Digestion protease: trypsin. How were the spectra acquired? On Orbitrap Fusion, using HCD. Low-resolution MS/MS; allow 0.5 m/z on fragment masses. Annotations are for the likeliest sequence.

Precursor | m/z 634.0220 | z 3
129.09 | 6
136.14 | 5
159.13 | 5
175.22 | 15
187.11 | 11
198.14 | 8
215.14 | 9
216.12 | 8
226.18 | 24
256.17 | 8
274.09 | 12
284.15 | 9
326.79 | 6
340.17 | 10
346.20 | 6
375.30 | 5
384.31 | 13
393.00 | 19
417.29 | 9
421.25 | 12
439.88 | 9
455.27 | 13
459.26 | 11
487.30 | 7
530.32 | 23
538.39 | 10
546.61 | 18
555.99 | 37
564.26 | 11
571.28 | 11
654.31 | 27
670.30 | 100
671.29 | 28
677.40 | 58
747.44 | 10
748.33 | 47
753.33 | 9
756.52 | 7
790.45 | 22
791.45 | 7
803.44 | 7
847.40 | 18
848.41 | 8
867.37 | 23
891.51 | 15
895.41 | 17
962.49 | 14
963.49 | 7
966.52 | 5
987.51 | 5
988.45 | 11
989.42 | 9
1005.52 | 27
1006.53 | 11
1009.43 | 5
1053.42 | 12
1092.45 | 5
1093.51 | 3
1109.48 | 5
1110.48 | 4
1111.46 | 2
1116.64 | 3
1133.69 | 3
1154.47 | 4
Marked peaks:
b6: 670.30
y5: 677.40
b10++: 555.99
b6 13C: 671.29
y8: 1005.52
y4: 530.32
y6: 790.45
b8: 895.41
y1: 175.22
y7: 891.51
b4: 455.27
b7++: 384.31
y3: 459.26
y8 13C: 1006.53
y6 13C: 791.45
y2: 346.20
a1: 129.09
y8-H2O: 987.51
b9: 1009.43
b10-H2O: 1092.45
y9-NH3: 1116.64
y9: 1133.69
Putative peptide: RQAVTNPQNTLFAIK[Carbamyl]R
Reliability: high
Mods: carbamylation on K15
Molecular formula: C82H138N28O24
Matched intensity: 48%
Bonds covered: 11 of 15
Measured neutral mass: 1899.044 Da
Residues the ladder does not order: R1-V4, T5-N6